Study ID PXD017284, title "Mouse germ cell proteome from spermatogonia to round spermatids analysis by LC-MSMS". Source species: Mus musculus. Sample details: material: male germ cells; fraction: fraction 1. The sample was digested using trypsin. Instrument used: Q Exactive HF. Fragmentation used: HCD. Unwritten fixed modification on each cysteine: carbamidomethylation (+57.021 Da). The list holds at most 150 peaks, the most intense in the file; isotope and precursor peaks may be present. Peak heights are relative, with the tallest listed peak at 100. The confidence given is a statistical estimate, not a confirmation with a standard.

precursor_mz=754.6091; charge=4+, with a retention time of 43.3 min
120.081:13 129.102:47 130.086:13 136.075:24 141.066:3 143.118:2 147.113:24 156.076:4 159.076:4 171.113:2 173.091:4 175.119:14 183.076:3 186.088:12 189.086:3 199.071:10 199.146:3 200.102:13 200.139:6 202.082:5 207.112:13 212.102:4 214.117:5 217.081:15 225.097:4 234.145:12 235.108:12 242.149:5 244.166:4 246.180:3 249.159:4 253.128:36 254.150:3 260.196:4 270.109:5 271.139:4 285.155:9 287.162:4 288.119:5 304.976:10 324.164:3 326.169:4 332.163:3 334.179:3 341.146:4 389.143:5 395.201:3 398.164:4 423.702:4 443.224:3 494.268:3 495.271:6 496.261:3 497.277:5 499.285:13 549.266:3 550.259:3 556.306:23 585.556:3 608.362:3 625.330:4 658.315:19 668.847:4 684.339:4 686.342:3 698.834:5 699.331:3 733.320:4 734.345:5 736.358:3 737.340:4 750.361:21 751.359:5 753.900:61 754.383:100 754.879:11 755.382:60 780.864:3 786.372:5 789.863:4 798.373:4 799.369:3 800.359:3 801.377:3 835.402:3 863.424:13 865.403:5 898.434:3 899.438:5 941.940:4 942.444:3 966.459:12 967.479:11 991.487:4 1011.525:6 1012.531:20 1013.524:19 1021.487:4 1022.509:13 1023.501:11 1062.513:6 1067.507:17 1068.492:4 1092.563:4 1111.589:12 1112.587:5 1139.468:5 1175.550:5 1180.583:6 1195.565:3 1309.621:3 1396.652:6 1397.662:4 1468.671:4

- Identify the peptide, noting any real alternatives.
  1. KYEQSNLQAASEAQASELTTN[Deamidated]GHGPPASK	95%

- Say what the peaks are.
  * 129.102 = y1-H2O+
* 136.075 = immonium Y
* 147.113 = y1+
* 556.306 = y6+
* 750.361 = precursor-NH3++++
* 1067.507 = y11+
* 130.086 = y1-NH3+
* 499.285 = y5+
* 863.424 = b7+
* 966.459 = y10+
* 234.145 = y2+
* 1396.652 = y14+
* 1180.583 = y12+
* 1062.513 = b9+
* 698.834 = y14++
* 734.345 = y15++
* 288.119 = internal-ASE
* 270.109 = internal-ASE-H2O
* 865.403 = y9+
* 941.940 = y19++
* 991.487 = b8+
* 789.863 = y16-NH3++
* 1397.662 = y14+ M+1
* 271.139 = internal-QAA
* 798.373 = y16++
* 1068.492 = y22-NH3++
* 423.702 = b7-NH3++
* 733.320 = b6-NH3+
* 801.377 = b15-H2O++
* 1309.621 = y13+
* 898.434 = y18++
* 699.331 = y14++ M+1
* 942.444 = y19++ M+1
* 443.224 = internal-QSNL
* 549.266 = b4+

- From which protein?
  DNA polymerase delta subunit 3 (Pold3, Q9EQ28), residues 153 to 181.

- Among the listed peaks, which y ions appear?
  y1, y2, y5, y6, y9, y10, y11, y12, y13, y14, y15, y16, y18 and y19.

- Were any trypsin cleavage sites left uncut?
  1; cleavage was missed after K1.

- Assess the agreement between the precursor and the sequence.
  The error is -4.8 ppm relative to the theoretical m/z of 754.6127.